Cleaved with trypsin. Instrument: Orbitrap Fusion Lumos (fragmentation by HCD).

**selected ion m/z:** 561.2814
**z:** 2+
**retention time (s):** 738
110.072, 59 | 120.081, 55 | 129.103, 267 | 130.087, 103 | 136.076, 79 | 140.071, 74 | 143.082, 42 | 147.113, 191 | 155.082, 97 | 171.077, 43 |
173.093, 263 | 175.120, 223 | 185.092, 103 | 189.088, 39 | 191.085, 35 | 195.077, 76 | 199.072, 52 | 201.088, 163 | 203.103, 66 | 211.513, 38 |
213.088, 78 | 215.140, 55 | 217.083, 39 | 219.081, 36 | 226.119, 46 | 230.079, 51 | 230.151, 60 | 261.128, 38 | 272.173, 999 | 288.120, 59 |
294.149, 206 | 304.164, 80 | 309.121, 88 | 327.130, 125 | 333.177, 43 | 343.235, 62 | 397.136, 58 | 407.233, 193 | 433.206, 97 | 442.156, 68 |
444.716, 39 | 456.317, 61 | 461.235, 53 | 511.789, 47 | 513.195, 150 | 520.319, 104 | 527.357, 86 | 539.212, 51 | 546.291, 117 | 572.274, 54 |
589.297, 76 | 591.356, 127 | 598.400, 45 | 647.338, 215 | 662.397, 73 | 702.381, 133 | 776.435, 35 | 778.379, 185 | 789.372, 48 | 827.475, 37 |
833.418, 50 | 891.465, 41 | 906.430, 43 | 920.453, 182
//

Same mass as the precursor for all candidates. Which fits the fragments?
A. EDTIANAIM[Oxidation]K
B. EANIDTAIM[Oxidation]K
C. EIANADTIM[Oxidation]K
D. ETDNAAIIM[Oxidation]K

ETDNAAIIM[Oxidation]K, listed as D.

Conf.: secure, 99%
Fragment ions: 147.11 = y1 | 294.15 = y2 | 407.23 = y3 | 520.32 = y4 | 591.36 = y5 | 662.40 = y6 | 776.44 = y7 | 891.47 = y8 | 129.10 = y1-H2O | 130.09 = y1-NH3 | 230.15 = y2-CH4SO | 343.24 = y3-CH4SO | 456.32 = y4-CH4SO | 527.36 = y5-CH4SO | 213.09 = b2-H2O | 442.16 = b4-H2O | 513.20 = b5-H2O | 203.10 = a2